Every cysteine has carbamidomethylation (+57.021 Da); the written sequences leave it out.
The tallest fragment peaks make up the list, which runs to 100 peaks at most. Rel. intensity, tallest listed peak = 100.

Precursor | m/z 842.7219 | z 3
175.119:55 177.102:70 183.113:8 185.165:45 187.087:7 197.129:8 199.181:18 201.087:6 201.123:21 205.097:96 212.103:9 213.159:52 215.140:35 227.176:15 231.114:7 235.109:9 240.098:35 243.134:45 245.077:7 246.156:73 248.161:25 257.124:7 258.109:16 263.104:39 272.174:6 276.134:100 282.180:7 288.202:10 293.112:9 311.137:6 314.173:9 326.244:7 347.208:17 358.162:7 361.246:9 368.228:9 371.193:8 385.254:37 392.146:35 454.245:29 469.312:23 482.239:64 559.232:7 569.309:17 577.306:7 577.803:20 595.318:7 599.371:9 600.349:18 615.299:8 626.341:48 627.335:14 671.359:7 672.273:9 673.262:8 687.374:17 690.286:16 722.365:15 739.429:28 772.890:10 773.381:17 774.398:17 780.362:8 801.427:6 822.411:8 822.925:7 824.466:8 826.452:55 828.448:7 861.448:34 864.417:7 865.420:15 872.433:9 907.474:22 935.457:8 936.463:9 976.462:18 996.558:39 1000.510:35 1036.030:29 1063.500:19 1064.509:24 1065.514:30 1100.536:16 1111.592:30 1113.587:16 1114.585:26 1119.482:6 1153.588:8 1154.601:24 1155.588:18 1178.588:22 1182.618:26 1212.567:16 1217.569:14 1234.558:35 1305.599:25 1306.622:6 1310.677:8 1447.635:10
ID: EQFGNNPFSSLAGNSDSSSSQPLR
Match probability: 99%
Molecular formula: C105H160N32O41
Bond coverage: 13 of 23
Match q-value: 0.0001
Source protein: Ubiquilin-4 (UBQLN4, Q9NRR5)
Residues: 299-322
Observed mass: 2525.144 Da
Order taken from the database: E1-Q2, F3-N6, P7-L11, G13-N14, S20-Q21
Fragment ions:
y1: 175.119
y2: 288.202
y3: 385.254
y5: 600.349
y6: 687.374
y7: 774.398
y8: 861.448
y9: 976.462
y10: 1063.500
y12: 1234.558
y13: 1305.599
b2: 258.109
b6: 690.286
y3-NH3: 368.228
b2-H2O: 240.098
b6-H2O: 672.273
b6-NH3: 673.262
y10 isotope: 1064.509
y10 2nd isotope: 1065.514

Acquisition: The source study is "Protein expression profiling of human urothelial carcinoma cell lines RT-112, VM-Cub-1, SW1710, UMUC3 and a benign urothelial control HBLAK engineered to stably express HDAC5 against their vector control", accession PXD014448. Source species: Homo sapiens. Sample conditions: strain: SW1710; material: cultured cells; genotype: empty vector control; health: urothelial carcinoma; medium: DMEM GlutaMAX with 10% fetal calf serum. Proteolysis was carried out with trypsin. The fragmentation method was HCD, and the measurements were made on Q Exactive.